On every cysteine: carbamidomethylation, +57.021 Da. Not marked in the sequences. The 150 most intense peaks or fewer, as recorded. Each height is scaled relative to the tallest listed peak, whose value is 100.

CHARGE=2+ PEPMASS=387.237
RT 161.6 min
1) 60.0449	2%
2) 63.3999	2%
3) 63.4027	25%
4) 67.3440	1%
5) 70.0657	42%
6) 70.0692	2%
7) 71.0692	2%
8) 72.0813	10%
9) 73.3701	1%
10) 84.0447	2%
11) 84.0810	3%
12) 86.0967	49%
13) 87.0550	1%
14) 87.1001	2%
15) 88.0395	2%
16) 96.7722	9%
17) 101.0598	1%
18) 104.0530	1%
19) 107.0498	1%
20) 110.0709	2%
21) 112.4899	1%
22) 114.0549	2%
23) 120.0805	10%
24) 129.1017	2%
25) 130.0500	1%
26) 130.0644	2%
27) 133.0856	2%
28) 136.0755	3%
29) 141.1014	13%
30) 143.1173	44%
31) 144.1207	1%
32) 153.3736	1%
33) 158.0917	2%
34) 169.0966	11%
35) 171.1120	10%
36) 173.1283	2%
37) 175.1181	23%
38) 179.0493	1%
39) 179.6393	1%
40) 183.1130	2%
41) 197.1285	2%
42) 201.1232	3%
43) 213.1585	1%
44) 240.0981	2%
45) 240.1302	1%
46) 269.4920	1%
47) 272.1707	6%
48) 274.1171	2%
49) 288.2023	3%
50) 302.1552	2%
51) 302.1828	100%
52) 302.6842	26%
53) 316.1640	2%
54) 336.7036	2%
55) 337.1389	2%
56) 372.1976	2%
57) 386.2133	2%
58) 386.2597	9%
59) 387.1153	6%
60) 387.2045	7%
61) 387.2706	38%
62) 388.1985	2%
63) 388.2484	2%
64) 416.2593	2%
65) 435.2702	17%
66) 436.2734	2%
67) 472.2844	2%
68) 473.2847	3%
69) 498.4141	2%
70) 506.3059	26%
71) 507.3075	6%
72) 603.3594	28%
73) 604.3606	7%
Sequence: GLPAFLR
Assignment confidence: confident
Modifications: none; Elemental formula: C37H60N10O8; Calculated monoisotopic mass: 772.4596 Da; Backbone bonds with an ion: 5 of 6; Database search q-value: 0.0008; Precursor neutral mass: 772.459 Da
Labelled peaks:
175.1181	y1 +R
288.2023	y2 +L
435.2702	y3 +F
506.3059	y4 +A
603.3594	y5 +P
302.1828	y5(2+)
171.1120	b2 +GL
158.0917	y1-NH3
143.1173	a2
141.1014	internal-PA-CO
169.0966	internal-PA
316.1640	internal-PAF
70.0657	imm P
86.0967	imm L/I
120.0805	imm F
71.0692	imm P isotope
87.1001	imm L/I isotope
144.1207	a2 isotope
302.6842	y5(2+) isotope
436.2734	y3 isotope
507.3075	y4 isotope
604.3606	y5 isotope

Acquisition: Conditions of this sample: organism: Synechococcus; treatment: cyanophage infection. Cleavage enzyme: trypsin. Mass spectrometer: Q Exactive. Fragmentation method: HCD.